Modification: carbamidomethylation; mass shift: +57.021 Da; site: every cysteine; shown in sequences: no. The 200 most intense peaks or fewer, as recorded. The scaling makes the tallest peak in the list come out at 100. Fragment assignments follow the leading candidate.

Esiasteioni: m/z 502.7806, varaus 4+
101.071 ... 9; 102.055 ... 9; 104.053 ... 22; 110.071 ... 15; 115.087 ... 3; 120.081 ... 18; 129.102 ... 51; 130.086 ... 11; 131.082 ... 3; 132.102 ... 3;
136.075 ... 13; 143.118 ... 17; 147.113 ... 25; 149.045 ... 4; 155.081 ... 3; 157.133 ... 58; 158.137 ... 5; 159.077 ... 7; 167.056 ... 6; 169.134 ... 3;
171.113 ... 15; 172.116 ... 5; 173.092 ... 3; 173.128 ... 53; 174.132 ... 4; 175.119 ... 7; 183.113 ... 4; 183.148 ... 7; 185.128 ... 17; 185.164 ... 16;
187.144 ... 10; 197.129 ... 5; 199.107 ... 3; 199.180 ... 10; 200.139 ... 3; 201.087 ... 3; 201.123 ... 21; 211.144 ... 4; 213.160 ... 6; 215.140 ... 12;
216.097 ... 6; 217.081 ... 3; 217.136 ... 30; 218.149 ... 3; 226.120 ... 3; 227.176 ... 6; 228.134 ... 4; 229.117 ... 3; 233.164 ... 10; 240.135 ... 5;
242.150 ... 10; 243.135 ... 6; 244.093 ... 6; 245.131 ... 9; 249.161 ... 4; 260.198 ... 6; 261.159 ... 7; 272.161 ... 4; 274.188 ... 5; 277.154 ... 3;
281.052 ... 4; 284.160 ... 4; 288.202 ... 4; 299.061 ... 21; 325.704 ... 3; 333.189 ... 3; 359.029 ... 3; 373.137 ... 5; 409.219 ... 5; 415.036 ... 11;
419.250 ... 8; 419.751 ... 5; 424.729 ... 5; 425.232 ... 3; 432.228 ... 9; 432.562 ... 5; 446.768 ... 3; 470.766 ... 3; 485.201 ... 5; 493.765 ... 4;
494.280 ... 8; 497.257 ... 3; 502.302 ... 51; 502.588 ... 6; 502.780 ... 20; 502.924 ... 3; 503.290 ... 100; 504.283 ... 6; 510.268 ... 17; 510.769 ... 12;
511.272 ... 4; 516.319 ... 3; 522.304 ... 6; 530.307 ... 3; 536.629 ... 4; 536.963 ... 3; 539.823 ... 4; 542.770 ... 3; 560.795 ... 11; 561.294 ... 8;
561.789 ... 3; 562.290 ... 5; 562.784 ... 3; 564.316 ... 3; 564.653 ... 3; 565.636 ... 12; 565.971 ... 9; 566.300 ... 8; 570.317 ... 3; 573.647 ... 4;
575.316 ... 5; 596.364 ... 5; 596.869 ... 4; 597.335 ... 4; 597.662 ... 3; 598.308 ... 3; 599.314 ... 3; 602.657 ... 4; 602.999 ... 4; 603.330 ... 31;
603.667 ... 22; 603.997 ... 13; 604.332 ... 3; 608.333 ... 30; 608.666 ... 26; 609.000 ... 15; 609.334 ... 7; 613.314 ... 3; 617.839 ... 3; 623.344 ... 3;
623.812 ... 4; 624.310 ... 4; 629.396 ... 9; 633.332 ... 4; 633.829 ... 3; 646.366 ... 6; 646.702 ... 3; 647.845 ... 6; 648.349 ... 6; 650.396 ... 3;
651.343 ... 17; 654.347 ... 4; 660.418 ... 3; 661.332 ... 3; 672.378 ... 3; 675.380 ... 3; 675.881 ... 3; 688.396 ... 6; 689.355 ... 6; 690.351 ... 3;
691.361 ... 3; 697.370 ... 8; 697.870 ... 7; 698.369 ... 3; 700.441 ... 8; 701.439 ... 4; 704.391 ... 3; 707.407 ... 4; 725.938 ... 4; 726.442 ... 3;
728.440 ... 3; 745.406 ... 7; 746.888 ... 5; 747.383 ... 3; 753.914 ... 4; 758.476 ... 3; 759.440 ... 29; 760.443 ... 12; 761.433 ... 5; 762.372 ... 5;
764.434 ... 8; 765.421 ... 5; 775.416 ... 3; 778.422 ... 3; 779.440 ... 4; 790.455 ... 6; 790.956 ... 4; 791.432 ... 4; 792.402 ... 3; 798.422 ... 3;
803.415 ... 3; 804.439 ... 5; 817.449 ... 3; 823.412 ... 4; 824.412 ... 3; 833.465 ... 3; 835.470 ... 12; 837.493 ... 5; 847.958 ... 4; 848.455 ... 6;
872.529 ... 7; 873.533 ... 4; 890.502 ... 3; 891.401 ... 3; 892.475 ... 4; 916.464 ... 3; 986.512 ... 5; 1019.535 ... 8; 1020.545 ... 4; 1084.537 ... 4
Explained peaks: 175.119 [y1], 409.219 [y3], 522.304 [y4], 650.396 [y5], 325.704 [y5²⁺], 779.440 [y6], 446.768 [y7²⁺], 697.370 [y11²⁺], 753.914 [y12²⁺], 804.439 [y13²⁺], 536.629 [y13³⁺], 847.958 [y14²⁺], 565.636 [y14³⁺], 603.330 [y15³⁺], 201.123 [b2], 761.433 [y6-H2O], 624.310 [y10-H2O²⁺], 745.406 [y12-NH3²⁺], 183.113 [b2-H2O], 791.432 [b14-H2O²⁺], 173.128 [a2], 502.780 [parent⁴⁺], 102.055 [imm E], 120.081 [imm F], 174.132 [a2 iso1], 536.963 [y13³⁺ iso1], 565.971 [y14³⁺ iso1], 566.300 [y14³⁺ iso2], 603.667 [y15³⁺ iso1], 603.997 [y15³⁺ iso2], 604.332 [y15³⁺ iso3], 697.870 [y11²⁺ iso1], 698.369 [y11²⁺ iso2], 848.455 [y14²⁺ iso1]
Peptide candidates:
#1 TVLSTIKEEDIEKLFSR 95%
Formula: C89H150N22O30
Precursor mass error: +2.2 ppm
Explained intensity: 20%
Bond coverage: 11 of 16
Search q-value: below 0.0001
Source protein: DNA mismatch repair protein MutL (mutL, A0AAQ0LJI0)
Position in protein: 626-642
Taxon: Bacteroides intestinalis
Stretches of unproven order: T1-V2, K7-D10, F15-S16

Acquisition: Digested with trypsin. MS/MS on Orbitrap Exploris 480, fragmentation by HCD.